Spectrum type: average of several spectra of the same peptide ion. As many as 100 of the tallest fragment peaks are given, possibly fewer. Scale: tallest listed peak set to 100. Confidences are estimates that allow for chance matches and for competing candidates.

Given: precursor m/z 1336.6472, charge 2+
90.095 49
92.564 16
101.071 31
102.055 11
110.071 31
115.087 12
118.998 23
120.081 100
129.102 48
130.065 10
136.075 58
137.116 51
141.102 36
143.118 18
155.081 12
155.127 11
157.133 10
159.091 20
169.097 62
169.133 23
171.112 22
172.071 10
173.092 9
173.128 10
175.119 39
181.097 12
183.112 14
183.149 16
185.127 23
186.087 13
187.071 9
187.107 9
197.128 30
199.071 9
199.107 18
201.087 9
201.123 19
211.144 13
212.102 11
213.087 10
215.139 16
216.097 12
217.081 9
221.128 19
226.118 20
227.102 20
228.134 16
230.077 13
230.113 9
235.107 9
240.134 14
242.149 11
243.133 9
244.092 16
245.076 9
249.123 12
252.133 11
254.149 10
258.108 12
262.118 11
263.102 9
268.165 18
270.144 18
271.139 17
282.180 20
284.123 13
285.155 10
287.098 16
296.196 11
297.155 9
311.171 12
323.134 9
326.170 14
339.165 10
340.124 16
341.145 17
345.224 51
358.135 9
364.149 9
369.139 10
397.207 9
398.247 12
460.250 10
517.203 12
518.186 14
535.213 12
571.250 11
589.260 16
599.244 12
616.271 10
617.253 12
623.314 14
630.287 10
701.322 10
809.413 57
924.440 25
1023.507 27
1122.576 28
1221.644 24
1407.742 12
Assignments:
ion	m/z
Imm-Q	101.071
Imm-E	102.055
Imm-F	120.081
Imm-Y	136.075
y1	175.119
a2	221.128
b2	249.123
internal NGV	271.139
internal DNG	287.098
y3	345.224
b3	364.149
y4	460.250
b5-H2O	517.203
b5-NH3	518.186
b5	535.213
b6-H2O	616.271
b6-NH3	617.253
y5	623.314
y7	809.413
y8	924.440
y9	1023.507
y10	1122.576
y11	1221.644
y13	1407.742
Rank 1: TFDNGVICASEQSVVVVDSVYDAVR, probability 0.99
Formula: C115H182N30O41S
Calculated monoisotopic mass: 2671.2799 Da
From protein: Bifunctional aldehyde-alcohol dehydrogenase AdhE (adhE, P0A9Q7)
Protein positions: 239-263
Species: Escherichia coli
Order taken from the database: T1-F2, N4-G5, V6-Q12, S13-V14, S19-V20, A23-V24

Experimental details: Species sampled: Escherichia coli. The data were collected using HCD fragmentation.